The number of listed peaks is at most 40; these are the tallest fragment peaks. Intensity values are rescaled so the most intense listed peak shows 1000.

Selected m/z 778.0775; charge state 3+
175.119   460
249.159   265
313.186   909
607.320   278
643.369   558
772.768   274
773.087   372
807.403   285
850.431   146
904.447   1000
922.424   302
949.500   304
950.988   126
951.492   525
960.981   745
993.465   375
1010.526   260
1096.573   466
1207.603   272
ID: IAQVLSAEQGKTLADAEGDIFR (more likely than not) or IAQVLSAEQGKTIADAEGDIFR (less likely)
Mass alone cannot separate the I and L versions.
What each peak is under the best match: 175.12 is y1, 313.19 is b3, 607.32 is y5, 807.40 is y7, 904.45 is y17++, 922.42 is y8, 960.98 is y18++, 993.47 is y9, 1010.53 is y19++, 1207.60 is y11

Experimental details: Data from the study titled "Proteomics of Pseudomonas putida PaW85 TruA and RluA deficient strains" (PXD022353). Organism: Pseudomonas putida KT2440. Sample conditions: strain: PaW85 (KT2440 isogenic); material: whole cells; genotype: wild type; medium: M9 glucose + casamino acids; time: mid-log phase. Digestion was done with trypsin. Instrument | LTQ Orbitrap XL.